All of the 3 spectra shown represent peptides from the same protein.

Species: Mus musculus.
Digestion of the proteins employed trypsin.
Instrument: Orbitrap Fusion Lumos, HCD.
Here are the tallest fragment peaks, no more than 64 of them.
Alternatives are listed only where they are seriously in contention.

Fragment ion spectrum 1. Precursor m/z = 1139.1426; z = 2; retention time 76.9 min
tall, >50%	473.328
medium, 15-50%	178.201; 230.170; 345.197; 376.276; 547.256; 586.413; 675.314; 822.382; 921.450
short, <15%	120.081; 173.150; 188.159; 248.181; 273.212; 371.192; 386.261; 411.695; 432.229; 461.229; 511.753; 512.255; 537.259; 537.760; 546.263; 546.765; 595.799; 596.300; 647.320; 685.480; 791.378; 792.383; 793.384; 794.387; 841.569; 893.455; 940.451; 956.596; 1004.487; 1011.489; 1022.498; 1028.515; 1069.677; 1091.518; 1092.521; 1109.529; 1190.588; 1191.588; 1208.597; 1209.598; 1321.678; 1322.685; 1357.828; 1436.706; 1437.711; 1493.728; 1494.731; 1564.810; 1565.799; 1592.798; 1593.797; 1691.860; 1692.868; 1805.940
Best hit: [TMT6plex]-N[Deamidated]SDQFVTSVLDGVVLPK[TMT6plex]
Match probability: 0.99
Fragment matches:
imm(F) 120.081
intact tag 230.170
b1 345.197
internal DGVV 371.192
y1 376.276
b2 432.229
y2 473.328
b3 547.256
y3 586.413
a4 647.320
b4 675.314
y4 685.480
a5 794.387
b5 822.382
y6 841.569
a6 893.455
b6 921.450
y7 956.596
b7-H2O 1004.487
b7 1022.498
y8 1069.677
b8-H2O 1091.518
b8-H2O isotope 1092.521
b8 1109.529
b9-H2O 1190.588
b9 1208.597
b9 isotope 1209.598
b10 1321.678
b10 isotope 1322.685
b11 1436.706
b11 isotope 1437.711
b12 1493.728
a13 1564.810
b13 1592.798
b13 isotope 1593.797
b14 1691.860

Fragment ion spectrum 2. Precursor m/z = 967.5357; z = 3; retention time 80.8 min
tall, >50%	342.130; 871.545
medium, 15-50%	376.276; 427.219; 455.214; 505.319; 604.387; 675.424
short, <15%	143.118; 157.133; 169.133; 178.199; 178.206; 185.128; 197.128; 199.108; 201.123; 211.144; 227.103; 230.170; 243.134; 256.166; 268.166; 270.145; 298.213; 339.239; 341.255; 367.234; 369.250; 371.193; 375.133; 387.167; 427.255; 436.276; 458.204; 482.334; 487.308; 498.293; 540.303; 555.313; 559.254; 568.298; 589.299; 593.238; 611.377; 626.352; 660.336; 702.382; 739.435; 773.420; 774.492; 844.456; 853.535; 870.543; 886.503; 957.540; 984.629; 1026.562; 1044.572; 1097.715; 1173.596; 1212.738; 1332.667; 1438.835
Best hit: AIALLEQFASM[Oxidation]TGIPEDIIPVAVEK[TMT6plex]
Match probability: 0.99
Fragment matches:
a2 157.133
internal PV-CO 169.133
b2 185.128
internal PV 197.128
internal PE-CO 199.108
internal IP 211.144
internal PE 227.103
intact tag 230.170
internal LE 243.134
b3 256.166
internal GIP 268.166
internal IAL 298.213
a4 341.255
internal PED 342.130
internal PVAV 367.234
b4 369.250
internal LEQ 371.193
y1 376.276
internal ALLE 427.255
y6 2+ 436.276
internal IPED 455.214
b5 482.334
y2-H2O 487.308
y2 505.319
internal PEDII 568.298
y3 604.387
b6 611.377
y4 675.424
b7 739.435
y5 774.492
y6-H2O 853.535
y6 871.545
b8 886.503
b9 957.540
y7 984.629
b10-H2O 1026.562
b10 1044.572
y8 1097.715
b11-H2O 1173.596
y9 1212.738
y11 1438.835

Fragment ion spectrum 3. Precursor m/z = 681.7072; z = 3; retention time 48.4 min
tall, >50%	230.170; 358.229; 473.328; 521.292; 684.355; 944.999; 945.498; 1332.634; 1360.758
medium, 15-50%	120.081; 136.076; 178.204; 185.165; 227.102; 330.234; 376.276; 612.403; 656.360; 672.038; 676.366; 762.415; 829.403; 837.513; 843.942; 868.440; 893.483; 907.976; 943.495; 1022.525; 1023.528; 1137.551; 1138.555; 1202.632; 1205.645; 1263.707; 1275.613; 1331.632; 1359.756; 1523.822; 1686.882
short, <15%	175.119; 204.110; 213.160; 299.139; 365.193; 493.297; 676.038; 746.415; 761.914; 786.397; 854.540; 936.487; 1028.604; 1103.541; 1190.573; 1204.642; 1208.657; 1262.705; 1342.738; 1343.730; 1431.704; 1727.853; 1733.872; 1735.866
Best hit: [TMT6plex]-QYYPSFSSPQRPK[TMT6plex]
Match probability: 0.99
Fragment matches:
imm(F) 120.081
imm(Y) 136.076
intact tag 230.170
a1 330.234
b1 358.229
y1 376.276
y2 473.328
a2 493.297
b2 521.292
y3-NH3 612.403
a3 656.360
parent-NH3 3+ 676.038
parent-NH3 3+ isotope 676.366
b3 684.355
y11 2+ 761.914
y5-NH3 837.513
y5 854.540
b5 868.440
y7 1028.604
y9 1262.705
y10-NH3 1342.738
y10 1359.756

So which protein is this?
Carboxylesterase 1F (Ces1f, Q91WU0).

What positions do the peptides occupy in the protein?
NSDQFVTSVLDGVVLPK (313-329), AIALLEQFASMTGIPEDIIPVAVEK (376-400), QYYPSFSSPQRPK (448-460).

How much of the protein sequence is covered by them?
Coverage by residue: 55 of 561 (10%).